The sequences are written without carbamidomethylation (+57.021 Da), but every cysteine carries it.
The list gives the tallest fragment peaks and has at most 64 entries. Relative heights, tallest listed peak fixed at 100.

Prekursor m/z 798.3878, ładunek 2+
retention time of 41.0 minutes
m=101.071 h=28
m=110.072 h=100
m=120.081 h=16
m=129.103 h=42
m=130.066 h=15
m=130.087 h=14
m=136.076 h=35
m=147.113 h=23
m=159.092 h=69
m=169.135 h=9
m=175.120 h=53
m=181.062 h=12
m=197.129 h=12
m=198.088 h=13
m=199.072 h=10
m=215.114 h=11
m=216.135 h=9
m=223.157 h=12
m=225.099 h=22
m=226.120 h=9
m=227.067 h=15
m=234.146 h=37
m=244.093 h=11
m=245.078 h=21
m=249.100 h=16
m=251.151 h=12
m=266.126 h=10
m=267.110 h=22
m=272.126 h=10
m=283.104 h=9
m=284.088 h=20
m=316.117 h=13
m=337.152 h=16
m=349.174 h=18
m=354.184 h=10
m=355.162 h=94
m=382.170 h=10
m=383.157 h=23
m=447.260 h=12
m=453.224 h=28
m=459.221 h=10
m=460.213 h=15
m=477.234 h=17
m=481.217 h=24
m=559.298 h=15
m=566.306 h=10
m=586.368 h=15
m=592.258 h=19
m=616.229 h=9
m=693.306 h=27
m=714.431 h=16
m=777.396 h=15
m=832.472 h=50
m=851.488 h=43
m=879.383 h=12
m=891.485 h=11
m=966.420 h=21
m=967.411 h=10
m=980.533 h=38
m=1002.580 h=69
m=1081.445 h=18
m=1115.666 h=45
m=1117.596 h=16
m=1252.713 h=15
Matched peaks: 175.12: y1 +R, 586.37: y5, 714.43: y6 +Q, 851.49: y7 +H, 980.53: y8 +E, 1117.60: y9 +H, 559.30: y9²⁺, 245.08: b2 +ED, 316.12: b3 +A, 616.23: b5 +YH, 1081.45: b9, 227.07: b2-H2O, 101.07: imm(Q), 110.07: imm(H), 136.08: imm(Y)
Plausible peptides:
1) EDAYHEHQANLLR (0.99)
Modified residues: none | Molecular formula: C68H102N22O23 | Calculated mass: 1594.7488 Da | Mass error: +7.7 ppm | Bond coverage: 9 of 12 | Source protein: Splicing factor, proline- and glutamine-rich (SFPQ, P23246) | Protein positions: 524-536 | Species: Homo sapiens | Measured neutral mass: 1594.761 Da | Stretches of unproven order: E1-D2, N10-L12

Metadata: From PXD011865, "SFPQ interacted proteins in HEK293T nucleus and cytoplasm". Origin (species): Homo sapiens. Sample conditions: strain: HEK293T; material: nuclear fraction; extract: anti-SFPQ immunoprecipitation. The protease used was trypsin. Instrument = LTQ Orbitrap Elite; fragmentation = HCD.